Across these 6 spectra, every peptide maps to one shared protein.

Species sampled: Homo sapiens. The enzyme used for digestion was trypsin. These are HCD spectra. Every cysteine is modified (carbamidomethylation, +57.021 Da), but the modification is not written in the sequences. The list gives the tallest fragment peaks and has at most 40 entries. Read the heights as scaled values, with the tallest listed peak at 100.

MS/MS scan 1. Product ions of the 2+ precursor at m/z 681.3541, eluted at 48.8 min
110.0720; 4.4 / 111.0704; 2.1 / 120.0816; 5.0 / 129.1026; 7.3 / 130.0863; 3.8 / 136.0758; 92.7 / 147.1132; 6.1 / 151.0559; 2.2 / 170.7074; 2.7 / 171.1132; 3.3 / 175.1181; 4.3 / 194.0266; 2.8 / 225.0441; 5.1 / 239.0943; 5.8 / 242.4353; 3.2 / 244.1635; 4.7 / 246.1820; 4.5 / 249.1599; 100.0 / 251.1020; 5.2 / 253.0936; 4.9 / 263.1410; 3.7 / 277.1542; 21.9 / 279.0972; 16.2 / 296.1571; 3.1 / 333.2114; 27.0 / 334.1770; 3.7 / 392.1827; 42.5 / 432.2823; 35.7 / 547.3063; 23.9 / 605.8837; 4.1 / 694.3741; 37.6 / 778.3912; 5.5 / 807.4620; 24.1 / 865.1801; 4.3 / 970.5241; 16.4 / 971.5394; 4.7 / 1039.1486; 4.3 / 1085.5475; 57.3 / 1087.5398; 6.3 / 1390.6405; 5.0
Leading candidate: YIDYIFN[Deamidated]VSVK, 99%
Marked peaks:
ion	m/z
immonium F	120.0816
y_1-H2O	129.1026
y_1-NH3	130.0863
immonium Y	136.0758
y_1	147.1132
y_2	246.1820
a_2	249.1599
int(DY-CO)	251.1020
b_2	277.1542
int(DY)	279.0972
y_3	333.2114
b_3	392.1827
y_4	432.2823
y_5	547.3063
y_6	694.3741
y_7	807.4620
y_8	970.5241
y_9	1085.5475

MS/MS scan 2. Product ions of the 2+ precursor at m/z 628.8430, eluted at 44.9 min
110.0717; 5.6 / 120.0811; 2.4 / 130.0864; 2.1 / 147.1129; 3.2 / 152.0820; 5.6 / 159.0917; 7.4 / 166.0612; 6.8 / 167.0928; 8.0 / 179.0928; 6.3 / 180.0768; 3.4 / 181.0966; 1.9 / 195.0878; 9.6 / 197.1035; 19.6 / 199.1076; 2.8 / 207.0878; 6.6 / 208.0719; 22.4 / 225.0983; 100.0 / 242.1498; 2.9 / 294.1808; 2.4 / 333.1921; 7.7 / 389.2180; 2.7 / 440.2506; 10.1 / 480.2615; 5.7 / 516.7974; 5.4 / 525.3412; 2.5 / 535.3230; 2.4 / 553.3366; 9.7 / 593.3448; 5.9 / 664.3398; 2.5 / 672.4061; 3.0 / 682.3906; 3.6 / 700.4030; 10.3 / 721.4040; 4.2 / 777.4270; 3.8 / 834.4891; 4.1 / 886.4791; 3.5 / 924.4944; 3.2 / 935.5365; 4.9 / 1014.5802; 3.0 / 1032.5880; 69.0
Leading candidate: SHPTIQLFWK, 99%
Marked peaks:
ion	m/z
immonium H	110.0717
immonium F	120.0811
y_1-NH3	130.0864
y_1	147.1129
immonium W	159.0917
int(PT-H2O)	181.0966
a_2	197.1035
int(PT)	199.1076
b_2-H2O	207.0878
b_2	225.0983
int(IQ)	242.1498
y_2	333.1921
b_7^2	389.2180
int(PTIQ)	440.2506
y_3	480.2615
y_8^2	516.7974
int(PTIQL)	553.3366
y_4	593.3448
b_6	664.3398
int(PTIQLF)	700.4030
y_5	721.4040
b_7	777.4270
y_6	834.4891
b_8	924.4944
y_7	935.5365
y_8-H2O	1014.5802
y_8	1032.5880

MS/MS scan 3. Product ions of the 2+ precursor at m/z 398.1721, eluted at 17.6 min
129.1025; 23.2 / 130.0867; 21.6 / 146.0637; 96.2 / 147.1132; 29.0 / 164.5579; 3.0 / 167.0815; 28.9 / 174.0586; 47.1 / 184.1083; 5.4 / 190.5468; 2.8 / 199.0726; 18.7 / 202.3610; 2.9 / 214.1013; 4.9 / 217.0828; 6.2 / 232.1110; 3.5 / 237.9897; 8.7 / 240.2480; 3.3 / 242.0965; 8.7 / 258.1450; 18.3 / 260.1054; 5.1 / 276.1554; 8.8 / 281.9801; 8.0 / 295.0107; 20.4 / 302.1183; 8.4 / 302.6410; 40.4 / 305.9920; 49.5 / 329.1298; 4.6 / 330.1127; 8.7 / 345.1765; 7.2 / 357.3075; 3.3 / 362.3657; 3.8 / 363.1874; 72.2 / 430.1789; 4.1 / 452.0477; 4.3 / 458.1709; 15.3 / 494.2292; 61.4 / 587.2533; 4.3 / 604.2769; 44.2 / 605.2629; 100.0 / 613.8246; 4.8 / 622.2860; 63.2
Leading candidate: [Acetyl]-MQMSEK, 99%
Marked peaks:
ion	m/z
y_1-H2O	129.1025
y_1-NH3	130.0867
a_1	146.0637
y_1	147.1132
b_1	174.0586
int(SE-H2O)	199.0726
int(SE)	217.0828
int(QM-CO)	232.1110
y_2-H2O	258.1450
int(QM)	260.1054
y_2	276.1554
b_2	302.1183
y_5-H2O^2	302.6410
y_3-H2O	345.1765
y_3	363.1874
y_4	494.2292
y_5-H2O	604.2769
y_5-NH3	605.2629
y_5	622.2860

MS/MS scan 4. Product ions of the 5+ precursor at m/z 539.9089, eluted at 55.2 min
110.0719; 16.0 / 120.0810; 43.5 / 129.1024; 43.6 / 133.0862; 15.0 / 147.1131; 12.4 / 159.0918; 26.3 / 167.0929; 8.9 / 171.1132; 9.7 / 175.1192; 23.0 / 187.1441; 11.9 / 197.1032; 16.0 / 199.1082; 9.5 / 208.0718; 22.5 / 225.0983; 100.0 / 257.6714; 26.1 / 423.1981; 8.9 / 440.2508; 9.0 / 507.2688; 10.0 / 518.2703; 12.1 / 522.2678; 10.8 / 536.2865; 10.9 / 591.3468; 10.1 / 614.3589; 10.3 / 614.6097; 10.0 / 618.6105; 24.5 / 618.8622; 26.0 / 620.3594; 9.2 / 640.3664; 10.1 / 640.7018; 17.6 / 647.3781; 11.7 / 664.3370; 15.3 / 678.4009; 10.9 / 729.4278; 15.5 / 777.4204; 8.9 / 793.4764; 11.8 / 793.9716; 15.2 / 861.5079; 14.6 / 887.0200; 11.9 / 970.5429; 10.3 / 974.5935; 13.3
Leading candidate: SHPTIQLFWKAFHKLTLDEKKK, 99%
Marked peaks:
ion	m/z
immonium H	110.0719
immonium F	120.0810
y_1-H2O	129.1024
y_1	147.1131
immonium W	159.0918
int(PT-CO)	171.1132
a_2	197.1032
int(PT)	199.1082
b_2	225.0983
y_4-H2O^2	257.6714
b_4	423.1981
int(PTIQ)	440.2508
b_5-H2O	518.2703
b_5	536.2865
y_14^3	591.3468
y_15^3	640.3664
y_15^3 M+1	640.7018
y_5	647.3781
b_6	664.3370
y_12^2	729.4278
b_7	777.4204
y_13^2	793.4764
y_13^2 M+1	793.9716
y_7	861.5079
y_8	974.5935

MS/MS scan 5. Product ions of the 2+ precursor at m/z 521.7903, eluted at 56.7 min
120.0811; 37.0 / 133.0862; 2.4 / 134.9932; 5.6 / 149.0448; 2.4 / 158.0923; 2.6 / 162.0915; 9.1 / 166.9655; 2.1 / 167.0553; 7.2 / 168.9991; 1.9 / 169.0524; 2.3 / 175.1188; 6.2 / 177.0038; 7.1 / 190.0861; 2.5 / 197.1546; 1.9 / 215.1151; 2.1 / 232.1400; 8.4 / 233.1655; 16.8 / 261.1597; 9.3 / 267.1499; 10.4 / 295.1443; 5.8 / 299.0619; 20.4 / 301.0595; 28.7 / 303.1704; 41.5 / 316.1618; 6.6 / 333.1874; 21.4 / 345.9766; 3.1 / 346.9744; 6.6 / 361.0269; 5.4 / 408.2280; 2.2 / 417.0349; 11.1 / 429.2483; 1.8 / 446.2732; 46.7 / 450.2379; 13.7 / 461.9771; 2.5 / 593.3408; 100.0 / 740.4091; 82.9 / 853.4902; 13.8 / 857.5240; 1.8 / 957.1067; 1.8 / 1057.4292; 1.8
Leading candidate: [Acetyl]-FLFFLTGR, 99%
Marked peaks:
ion	m/z
immonium F	120.0811
y_1-NH3	158.0923
a_1	162.0915
y_1	175.1188
b_1	190.0861
y_2-NH3	215.1151
y_2	232.1400
int(LF-CO)	233.1655
int(LF)	261.1597
int(FF-CO)	267.1499
int(FF)	295.1443
b_2	303.1704
y_3-NH3	316.1618
y_3	333.1874
int(LFF)	408.2280
y_4-NH3	429.2483
y_4	446.2732
b_3	450.2379
y_5	593.3408
y_6	740.4091
y_7	853.4902

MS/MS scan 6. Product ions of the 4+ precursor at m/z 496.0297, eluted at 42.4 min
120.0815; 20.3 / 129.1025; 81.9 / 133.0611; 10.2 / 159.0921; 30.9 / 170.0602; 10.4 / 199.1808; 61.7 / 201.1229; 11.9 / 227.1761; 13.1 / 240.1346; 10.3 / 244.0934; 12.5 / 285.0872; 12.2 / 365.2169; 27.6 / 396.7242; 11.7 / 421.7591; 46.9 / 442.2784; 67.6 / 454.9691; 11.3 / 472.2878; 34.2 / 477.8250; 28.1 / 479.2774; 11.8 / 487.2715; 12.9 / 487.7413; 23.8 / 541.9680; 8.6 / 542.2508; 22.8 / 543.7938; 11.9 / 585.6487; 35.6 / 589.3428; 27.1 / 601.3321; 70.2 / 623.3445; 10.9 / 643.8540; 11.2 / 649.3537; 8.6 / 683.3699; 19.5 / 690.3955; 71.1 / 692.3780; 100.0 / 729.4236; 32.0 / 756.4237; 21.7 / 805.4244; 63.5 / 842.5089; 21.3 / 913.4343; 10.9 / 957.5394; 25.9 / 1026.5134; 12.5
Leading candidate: LLDQKPSLEDLKELSPR, 99%
Marked peaks:
ion	m/z
a_2	199.1808
int(SL)	201.1229
b_2	227.1761
int(DQ)	244.0934
y_6^2	365.2169
y_7^2	421.7591
y_4	472.2878
y_8^2	479.2774
int(PSLED)	542.2508
y_9^2	543.7938
y_15^3	585.6487
y_5	601.3321
y_16^3	623.3445
y_11^2	643.8540
y_12-H2O^2	683.3699
y_12^2	692.3780
y_6	729.4236
y_13^2	756.4237
y_7	842.5089
y_8	957.5394

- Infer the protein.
  Probable E3 ubiquitin-protein ligase HERC6 (HERC6, Q8IVU3).

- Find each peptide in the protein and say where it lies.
  MQMSEK (644-649), LLDQKPSLEDLKELSPR (787-803), YIDYIFNVSVK (859-869), SHPTIQLFWK (924-933), SHPTIQLFWKAFHKLTLDEKKK (924-945), FLFFLTGR (946-953).

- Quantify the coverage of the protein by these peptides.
  64 of the 1022 residues, or 6%.